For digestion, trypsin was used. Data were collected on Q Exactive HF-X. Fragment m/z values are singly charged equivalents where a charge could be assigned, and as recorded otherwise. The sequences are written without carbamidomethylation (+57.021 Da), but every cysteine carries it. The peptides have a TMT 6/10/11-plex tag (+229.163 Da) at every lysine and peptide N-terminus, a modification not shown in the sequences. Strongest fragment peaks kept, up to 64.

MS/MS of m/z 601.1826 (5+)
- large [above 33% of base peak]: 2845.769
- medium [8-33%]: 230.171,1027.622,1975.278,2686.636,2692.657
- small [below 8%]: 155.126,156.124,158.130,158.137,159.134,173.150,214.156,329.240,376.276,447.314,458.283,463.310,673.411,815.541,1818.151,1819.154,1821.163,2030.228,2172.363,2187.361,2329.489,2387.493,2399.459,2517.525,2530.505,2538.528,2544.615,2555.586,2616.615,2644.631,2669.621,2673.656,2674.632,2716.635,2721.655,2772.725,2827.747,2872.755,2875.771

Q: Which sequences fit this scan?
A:
  VEKPDTKEKKPEAK (99%)

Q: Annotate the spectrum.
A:
y1: 376.276
y2: 447.314
y4: 673.411
y6+++: 463.310
y9: 1975.278
y11: 2187.361
y12: 2544.615
y13: 2673.656
b1: 329.240
b2: 458.283
b3: 815.541
b5: 1027.622
b10: 2329.489
b12: 2555.586
whole tag: 230.171

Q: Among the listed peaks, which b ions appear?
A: b1, b2, b3, b5, b10 and b12.

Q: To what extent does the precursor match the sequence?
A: By calculation the m/z is 601.1826, which means an error of +0.1 ppm.

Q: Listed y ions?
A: y1, y2, y4, y6, y9, y11, y12 and y13.